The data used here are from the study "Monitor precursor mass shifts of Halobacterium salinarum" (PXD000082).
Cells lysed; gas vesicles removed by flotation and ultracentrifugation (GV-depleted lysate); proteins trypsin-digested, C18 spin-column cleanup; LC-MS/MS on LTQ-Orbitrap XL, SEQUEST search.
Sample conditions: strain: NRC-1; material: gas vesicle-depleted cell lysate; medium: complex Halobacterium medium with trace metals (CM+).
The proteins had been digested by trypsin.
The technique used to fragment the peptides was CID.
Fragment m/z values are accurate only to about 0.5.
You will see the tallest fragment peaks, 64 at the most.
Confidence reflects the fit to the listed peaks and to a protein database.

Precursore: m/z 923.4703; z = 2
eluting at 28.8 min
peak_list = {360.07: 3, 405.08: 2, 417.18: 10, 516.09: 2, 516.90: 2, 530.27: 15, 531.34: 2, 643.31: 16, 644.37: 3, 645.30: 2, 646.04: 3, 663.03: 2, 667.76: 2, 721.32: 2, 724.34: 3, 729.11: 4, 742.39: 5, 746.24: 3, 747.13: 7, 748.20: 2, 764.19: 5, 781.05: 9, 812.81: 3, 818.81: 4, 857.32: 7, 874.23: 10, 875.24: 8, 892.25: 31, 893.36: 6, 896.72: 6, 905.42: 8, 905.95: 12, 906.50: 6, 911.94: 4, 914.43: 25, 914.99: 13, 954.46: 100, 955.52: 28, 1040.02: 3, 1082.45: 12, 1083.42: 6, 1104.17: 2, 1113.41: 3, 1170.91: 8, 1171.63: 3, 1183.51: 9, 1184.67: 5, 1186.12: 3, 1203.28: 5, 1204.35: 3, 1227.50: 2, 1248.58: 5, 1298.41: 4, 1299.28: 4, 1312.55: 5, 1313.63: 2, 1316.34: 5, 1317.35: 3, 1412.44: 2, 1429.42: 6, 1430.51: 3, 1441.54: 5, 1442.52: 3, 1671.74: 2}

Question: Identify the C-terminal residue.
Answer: R (arginine).

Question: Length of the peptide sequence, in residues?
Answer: 16 residues.

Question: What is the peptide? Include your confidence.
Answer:
#1 QYIEETQPDVILGGQR - near certain, 99%

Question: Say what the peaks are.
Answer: 954.46 y9, 892.25 b7, 955.52 y9 isotope, 914.43 parent-H2O^2+, 643.31 y6, 530.27 y5, 1082.45 y10, 874.23 b7-H2O, 417.18 y4, 1183.51 y11, 747.13 b6-NH3, 857.32 y8, 893.36 b7 isotope, 1083.42 y10 isotope, 764.19 b6, 742.39 y7, 1184.67 y11 isotope, 1312.55 y12, 1441.54 y13, 1203.28 b10, 1298.41 b11-H2O, 646.04 b5-NH3, 724.34 y7-H2O, 644.37 y6 isotope, 360.07 y3, 746.24 b6-H2O, 1204.35 b10 isotope, 1442.52 y13 isotope, 663.03 b5, 1313.63 y12 isotope, 721.32 y13^2+, 531.34 y5 isotope, 405.08 b3, 516.09 b4-H2O, 748.20 b6-NH3 isotope, 1671.74 b15

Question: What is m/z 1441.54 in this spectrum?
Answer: mz=1441.54; ion=y13; description=the last 13 residues (EETQPDVILGGQR), charge 1+

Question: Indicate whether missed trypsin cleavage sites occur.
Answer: None present.